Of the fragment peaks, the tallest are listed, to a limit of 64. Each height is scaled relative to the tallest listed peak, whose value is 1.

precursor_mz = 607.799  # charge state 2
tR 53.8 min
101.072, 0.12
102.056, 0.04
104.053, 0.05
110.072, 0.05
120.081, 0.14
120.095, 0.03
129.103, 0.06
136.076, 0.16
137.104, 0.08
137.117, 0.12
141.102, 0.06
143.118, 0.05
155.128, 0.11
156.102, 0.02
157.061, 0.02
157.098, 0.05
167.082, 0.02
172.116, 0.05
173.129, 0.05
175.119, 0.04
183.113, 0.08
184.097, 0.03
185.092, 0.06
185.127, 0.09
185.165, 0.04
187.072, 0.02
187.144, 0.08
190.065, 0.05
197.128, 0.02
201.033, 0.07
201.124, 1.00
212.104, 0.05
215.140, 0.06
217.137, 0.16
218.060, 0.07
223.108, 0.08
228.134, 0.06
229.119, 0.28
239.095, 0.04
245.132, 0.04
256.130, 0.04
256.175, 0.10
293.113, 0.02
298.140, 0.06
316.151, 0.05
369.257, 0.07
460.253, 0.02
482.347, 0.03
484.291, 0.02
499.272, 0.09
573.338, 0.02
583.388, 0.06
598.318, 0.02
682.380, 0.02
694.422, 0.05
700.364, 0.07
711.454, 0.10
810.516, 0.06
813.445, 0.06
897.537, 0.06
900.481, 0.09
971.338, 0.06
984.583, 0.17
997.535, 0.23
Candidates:
* GC[Carbamidomethyl]PSLSELWR[Label:13C(6)15N(4)] - 0.90
Mods: carbamidomethylation on C2 and a heavy SILAC label on R10; Formula: C46[13C]6H81N11[15N]4O16S; Monoisotopic mass: 1213.5789 Da; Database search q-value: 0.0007; Source protein: Microsomal triglyceride transfer protein large subunit (MTTP, P55157); Residues: 300-309; Neutral mass: 1213.583 Da
Fragment ions: 185.127 = y1, 484.291 = y3, 700.364 = y5, 813.445 = y6, 900.481 = y7, 997.535 = y8, 499.272 = y8++, 218.060 = b2, 190.065 = a2, 102.056 = imm. E

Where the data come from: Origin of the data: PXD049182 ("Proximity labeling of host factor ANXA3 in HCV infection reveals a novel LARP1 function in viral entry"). Conditions of this sample: organism: Homo sapiens; hepatitis C virus; strain: Huh7.5; material: cell lysate streptavidin pull-down; extract: biotinylated proteins, streptavidin enrichment, in-gel trypsin digest. Peptides were produced with trypsin as the protease. Which instrument and fragmentation? Q Exactive and HCD.